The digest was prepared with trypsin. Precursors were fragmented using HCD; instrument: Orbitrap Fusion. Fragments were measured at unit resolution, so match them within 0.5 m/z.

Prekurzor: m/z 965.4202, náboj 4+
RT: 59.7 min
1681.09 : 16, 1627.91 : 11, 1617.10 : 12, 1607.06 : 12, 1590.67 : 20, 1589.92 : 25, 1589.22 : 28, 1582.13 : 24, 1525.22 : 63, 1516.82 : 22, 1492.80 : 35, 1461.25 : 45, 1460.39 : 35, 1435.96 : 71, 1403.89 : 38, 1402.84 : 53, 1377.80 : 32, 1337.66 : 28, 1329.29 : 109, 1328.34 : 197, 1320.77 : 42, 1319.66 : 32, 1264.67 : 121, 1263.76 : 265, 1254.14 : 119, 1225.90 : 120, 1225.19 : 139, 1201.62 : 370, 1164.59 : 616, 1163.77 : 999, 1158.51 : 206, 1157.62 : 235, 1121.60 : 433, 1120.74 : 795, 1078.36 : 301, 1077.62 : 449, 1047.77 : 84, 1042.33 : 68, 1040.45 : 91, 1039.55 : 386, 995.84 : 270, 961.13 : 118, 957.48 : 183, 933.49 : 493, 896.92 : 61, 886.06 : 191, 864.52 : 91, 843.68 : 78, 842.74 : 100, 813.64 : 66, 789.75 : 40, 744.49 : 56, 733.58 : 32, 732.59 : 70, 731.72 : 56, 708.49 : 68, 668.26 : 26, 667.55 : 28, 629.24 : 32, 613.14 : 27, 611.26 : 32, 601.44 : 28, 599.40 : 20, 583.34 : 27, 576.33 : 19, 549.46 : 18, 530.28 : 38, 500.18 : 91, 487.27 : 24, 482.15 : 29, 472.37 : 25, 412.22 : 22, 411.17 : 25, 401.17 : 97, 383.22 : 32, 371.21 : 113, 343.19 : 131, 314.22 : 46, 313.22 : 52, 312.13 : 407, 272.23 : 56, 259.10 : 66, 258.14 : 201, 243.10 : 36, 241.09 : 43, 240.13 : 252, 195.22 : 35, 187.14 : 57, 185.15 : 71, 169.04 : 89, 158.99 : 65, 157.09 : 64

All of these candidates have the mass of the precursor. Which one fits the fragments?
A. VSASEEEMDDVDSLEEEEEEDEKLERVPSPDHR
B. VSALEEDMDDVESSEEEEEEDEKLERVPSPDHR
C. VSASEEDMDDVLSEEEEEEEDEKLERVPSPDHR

VSALEEDMDDVESSEEEEEEDEKLERVPSPDHR, choice B. Number of matched b and y ions: 16 for A, 31 for B and 14 for C.

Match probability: 0.99
Annotation: 312.13 is y2 +HR, 708.49 is y6, 1047.77 is y17^2+, 842.74 is y21^3+, 1328.34 is y22^2+ +E, 886.06 is y22^3+, 1377.80 is y23^2+ +V, 957.48 is y24^3+ +D, 1492.80 is y25^2+ +D, 995.84 is y25^3+, 1039.55 is y26^3+ +M, 1120.74 is y28^3+ +ED, 1163.77 is y29^3+ +E, 1201.62 is y30^3+ +L, 1225.19 is y31^3+ +A, 1254.14 is y32^3+ +S, 187.14 is b2 +VS, 258.14 is b3 +A, 371.21 is b4 +L, 500.18 is b5 +E, 629.24 is b6 +E, 744.49 is b7 +D, 1157.62 is y29-H2O^3+, 169.04 is b2-H2O, 240.13 is b3-H2O, 343.19 is a4, 1263.76 is y21^2+ or b22^2+, 961.13 is precursor-H2O^4+